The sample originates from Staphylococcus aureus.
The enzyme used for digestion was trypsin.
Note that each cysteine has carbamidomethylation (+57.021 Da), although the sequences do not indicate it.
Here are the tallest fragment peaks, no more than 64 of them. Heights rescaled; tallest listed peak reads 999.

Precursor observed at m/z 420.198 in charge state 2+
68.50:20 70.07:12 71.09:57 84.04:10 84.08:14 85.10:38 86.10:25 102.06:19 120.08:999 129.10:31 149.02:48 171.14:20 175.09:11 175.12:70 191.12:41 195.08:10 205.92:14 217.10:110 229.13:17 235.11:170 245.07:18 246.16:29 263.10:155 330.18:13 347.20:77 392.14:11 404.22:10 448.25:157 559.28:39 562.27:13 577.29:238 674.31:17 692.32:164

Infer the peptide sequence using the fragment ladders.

The neutral mass calculated from the precursor m/z 420.198 and charge 2+ is 838.381 Da.

y series (read from the C-terminus; start 19.018, water plus a proton):
y1 175.12: +156.10 = R
y2 246.16: +71.04 = A
y3 347.20: +101.04 = T
y4 448.25: +101.05 = T
y5 577.29: +129.04 = E
y6 692.32: +115.03 = D
Intact peptide (MH+) less the final y ion: 147.07 = F

From a start of one proton (1.007), the b ions read from the N-terminal end:
b2 263.10: +262.09 = maybe D + F, or M + M; order not shown
b3 392.14: +129.04 = E

The peptide matched here is FDETTAR; its mass is calculated as 838.382 Da.

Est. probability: 0.99
Identified fragments: 120.08 is imm F; 577.29 is y5; 235.11 is a2; 692.32 is y6; 448.25 is y4; 263.10 is b2; 347.20 is y3; 175.12 is y1; 559.28 is y5-H2O; 246.16 is y2; 102.06 is imm E; 674.31 is y6-H2O; 229.13 is y2-NH3; 330.18 is y3-NH3; 392.14 is b3; 84.04 is imm E-H2O